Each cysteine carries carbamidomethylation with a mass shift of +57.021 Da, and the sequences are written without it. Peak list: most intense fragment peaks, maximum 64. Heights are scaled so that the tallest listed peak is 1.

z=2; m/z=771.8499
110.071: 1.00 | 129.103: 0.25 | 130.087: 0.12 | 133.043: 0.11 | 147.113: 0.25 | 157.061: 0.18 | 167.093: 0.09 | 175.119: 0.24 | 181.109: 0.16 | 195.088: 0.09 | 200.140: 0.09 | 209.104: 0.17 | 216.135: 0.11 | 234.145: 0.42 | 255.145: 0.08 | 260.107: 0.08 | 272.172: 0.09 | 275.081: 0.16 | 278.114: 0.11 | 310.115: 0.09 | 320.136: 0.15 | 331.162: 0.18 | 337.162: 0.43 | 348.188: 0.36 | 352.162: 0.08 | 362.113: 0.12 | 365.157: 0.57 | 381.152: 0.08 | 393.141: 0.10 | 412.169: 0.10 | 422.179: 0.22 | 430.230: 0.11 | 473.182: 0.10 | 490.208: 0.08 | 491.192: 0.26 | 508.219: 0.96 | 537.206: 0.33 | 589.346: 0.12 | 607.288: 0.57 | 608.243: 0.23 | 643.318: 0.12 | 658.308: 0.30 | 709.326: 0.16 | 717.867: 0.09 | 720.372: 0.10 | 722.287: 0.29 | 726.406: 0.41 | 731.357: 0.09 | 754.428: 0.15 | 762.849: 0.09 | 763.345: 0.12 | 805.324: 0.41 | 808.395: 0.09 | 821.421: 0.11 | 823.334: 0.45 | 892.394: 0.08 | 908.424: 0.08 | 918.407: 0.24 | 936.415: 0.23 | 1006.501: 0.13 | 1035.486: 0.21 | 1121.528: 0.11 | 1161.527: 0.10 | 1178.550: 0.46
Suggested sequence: (+42.01)-NAHGDANTIVCNSK, probability 99%
PTMs: acetylation on the N-terminus
Formula: C61H99N21O24S
Explained intensity: 82%
From protein: Galectin-1 (LGALS1, P09382)
Taxon: Homo sapiens
Precursor neutral mass: 1541.685 Da
Stretches of unproven order: none
Assignments:
147.11	y1
234.15	y2
348.19	y3
508.22	y4
607.29	y5
720.37	y6
821.42	y7
1006.50	y9
1121.53	y10
1178.55	y11
658.31	y12^2
157.06	b1
365.16	b3
422.18	b4
537.21	b5
608.24	b6
722.29	b7
823.33	b8
412.17	b8^2
936.42	b9
1035.49	b10
129.10	y1-18
130.09	y1-17
216.14	y2-18
331.16	y3-17
490.21	y4-18
491.19	y4-17
1161.53	y11-17
805.32	b8-18
918.41	b9-18
337.16	a3
908.42	a9
762.85	p-18^2
763.35	p-17^2
167.09	HG-28 internal
181.11	AH-28 internal
195.09	HG internal
209.10	AH internal
260.11	VC internal
275.08	CN internal
310.12	HGD internal
362.11	CNS internal
381.15	AHGD internal
110.07	imm(H)
133.04	imm(C(cam))

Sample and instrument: Species of origin: Homo sapiens. Conditions of this sample: clinical group: histologically normal; time: adult; material: spinal cord; extract: SDS-PAGE gel protein fractionation; method: gel fractionation, LTQ Orbitrap Elite; fraction: 21. Tandem mass spectra were obtained by HCD.